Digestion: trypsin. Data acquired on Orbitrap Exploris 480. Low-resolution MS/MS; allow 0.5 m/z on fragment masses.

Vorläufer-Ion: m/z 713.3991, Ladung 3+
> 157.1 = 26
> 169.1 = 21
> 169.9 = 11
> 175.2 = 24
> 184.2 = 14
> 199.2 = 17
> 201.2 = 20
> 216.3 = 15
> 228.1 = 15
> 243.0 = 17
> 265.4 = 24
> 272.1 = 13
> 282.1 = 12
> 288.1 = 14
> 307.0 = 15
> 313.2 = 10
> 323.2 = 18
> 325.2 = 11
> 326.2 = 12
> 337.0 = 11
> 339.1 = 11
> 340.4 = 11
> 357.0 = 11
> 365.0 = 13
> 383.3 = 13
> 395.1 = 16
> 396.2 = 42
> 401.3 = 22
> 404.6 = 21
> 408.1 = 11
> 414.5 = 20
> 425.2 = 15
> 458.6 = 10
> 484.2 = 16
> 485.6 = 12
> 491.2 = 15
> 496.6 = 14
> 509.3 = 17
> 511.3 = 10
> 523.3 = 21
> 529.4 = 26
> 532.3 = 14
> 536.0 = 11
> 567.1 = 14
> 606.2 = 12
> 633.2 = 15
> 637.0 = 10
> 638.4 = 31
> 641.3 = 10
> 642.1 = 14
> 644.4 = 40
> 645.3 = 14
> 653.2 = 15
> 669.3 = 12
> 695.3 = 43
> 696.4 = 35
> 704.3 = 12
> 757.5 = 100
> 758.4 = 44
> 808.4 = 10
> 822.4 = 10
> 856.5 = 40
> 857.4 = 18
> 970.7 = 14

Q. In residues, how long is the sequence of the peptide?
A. 20 residues in total.

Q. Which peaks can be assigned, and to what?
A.
175.2	y1 +R
288.1	y2 +L
401.3	y3 +I
201.2	y3²⁺
529.4	y4 +Q
644.4	y5 +D
757.5	y6 +L
856.5	y7 +V
282.1	b3 +AIP
509.3	b5 +VQ
822.4	b8 +AIE
642.1	b13²⁺
383.3	y3-H2O
511.3	y4-H2O
157.1	a2 or y1-H2O
645.3	y5 iso1
758.4	y6 iso1
857.4	y7 iso1

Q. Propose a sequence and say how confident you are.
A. AIPVQAIESTGSQVLDQILR
Confidence in the match: confident
Competing matches: none

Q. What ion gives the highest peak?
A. The ion observed at m/z 757.5 is y6. It represents the last 6 residues (LDQILR), charge 1+.